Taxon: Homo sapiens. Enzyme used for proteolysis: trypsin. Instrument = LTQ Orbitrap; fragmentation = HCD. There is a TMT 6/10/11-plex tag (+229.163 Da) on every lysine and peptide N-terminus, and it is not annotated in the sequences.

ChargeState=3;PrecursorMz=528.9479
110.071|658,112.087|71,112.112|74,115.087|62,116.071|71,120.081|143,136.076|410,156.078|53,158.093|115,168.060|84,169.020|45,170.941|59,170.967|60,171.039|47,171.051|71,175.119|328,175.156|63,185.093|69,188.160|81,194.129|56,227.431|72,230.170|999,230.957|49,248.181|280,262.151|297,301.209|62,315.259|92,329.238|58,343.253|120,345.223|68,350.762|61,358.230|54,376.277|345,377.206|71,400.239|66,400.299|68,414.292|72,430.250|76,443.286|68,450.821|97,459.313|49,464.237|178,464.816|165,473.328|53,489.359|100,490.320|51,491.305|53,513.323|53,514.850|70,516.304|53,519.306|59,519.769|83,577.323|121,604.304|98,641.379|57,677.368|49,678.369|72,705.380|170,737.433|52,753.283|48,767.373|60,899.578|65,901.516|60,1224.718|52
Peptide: M(+15.99)SLQLYQVDSR (99%)
PTMs: oxidation on M1; Molecular formula: C65[13C]4H114N17[15N]O22S; Calculated monoisotopic mass: 1583.8180 Da; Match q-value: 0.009; Source protein: 5'-AMP-activated protein kinase catalytic subunit alpha-1 (PRKAA1, Q13131); Position in protein: 458-468; Species: Homo sapiens; Precursor neutral mass: 1583.822 Da
Peaks accounted for: 112.087 is immonium R-NH3; 136.076 is immonium Y; 158.093 is y1-NH3+; 175.119 is y1+; 230.170 is whole tag; 262.151 is y2+; 377.206 is b1+; 400.239 is b2-CH4SO+; 464.237 is b2+; 513.323 is b3-CH4SO+; 577.323 is b3+; 604.304 is y5+; 641.379 is b4-CH4SO+; 705.380 is b4+; 767.373 is y6+